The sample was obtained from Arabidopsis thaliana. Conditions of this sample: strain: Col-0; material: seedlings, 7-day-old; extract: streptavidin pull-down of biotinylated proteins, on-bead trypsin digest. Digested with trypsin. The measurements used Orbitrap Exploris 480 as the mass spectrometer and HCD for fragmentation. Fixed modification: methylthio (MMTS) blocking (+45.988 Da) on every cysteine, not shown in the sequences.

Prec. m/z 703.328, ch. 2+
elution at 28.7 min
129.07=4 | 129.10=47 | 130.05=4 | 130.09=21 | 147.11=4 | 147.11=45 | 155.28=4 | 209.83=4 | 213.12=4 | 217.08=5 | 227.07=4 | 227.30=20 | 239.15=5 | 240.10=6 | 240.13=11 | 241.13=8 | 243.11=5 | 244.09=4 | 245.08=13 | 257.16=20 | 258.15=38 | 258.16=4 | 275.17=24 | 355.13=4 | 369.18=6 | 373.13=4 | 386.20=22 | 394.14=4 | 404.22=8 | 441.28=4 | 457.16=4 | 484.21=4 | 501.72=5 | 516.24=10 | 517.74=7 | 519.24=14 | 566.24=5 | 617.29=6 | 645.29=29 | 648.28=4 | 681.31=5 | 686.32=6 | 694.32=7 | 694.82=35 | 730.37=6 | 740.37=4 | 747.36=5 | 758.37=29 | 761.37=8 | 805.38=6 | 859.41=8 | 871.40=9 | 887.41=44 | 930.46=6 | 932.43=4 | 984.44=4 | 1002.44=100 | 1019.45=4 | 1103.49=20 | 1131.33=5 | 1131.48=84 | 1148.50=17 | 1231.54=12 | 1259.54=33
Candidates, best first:
- TREEELEDEQK (prob. 0.99)
Modified residues: none; Formula: C56H92N16O26; Matched intensity: 81%; Bonds covered: 9 of 10; Measured neutral mass: 1404.641 Da
Assignments:
129.07=4 "?" | 129.10=47 "y1-H2O" | 130.05=4 "?" | 130.09=21 "y1-NH3" | 147.11=4 "?" | 147.11=45 "y1" | 155.28=4 "?" | 209.83=4 "?" | 213.12=4 "?" | 217.08=5 "internal-ED-CO" | 227.07=4 "internal-ED-H2O" | 227.30=20 "?" | 239.15=5 "?" | 240.10=6 "?" | 240.13=11 "?" | 241.13=8 "b2-NH3" | 243.11=5 "?" | 244.09=4 "?" | 245.08=13 "internal-ED" | 257.16=20 "y2-H2O" | 258.15=38 "y2-NH3" | 258.16=4 "b2" | 275.17=24 "y2" | 355.13=4 "internal-DEQ-H2O" | 369.18=6 "?" | 373.13=4 "internal-DEQ" | 386.20=22 "y3-H2O" | 394.14=4 "?" | 404.22=8 "y3" | 441.28=4 "?" | 457.16=4 "?" | 484.21=4 "?" | 501.72=5 "b8 2+" | 516.24=10 "b4" | 517.74=7 "?" | 519.24=14 "y4" | 566.24=5 "b9 2+" | 617.29=6 "a5" | 645.29=29 "b5" | 648.28=4 "y5" | 681.31=5 "?" | 686.32=6 "?" | 694.32=7 "precursor-H2O 2+" | 694.82=35 "precursor-NH3 2+" | 730.37=6 "a6" | 740.37=4 "b6-H2O" | 747.36=5 "?" | 758.37=29 "b6" | 761.37=8 "y6" | 805.38=6 "?" | 859.41=8 "?" | 871.40=9 "?" | 887.41=44 "b7" | 930.46=6 "?" | 932.43=4 "?" | 984.44=4 "?" | 1002.44=100 "b8" | 1019.45=4 "y8" | 1103.49=20 "a9" | 1131.33=5 "?" | 1131.48=84 "b9" | 1148.50=17 "y9" | 1231.54=12 "?" | 1259.54=33 "b10"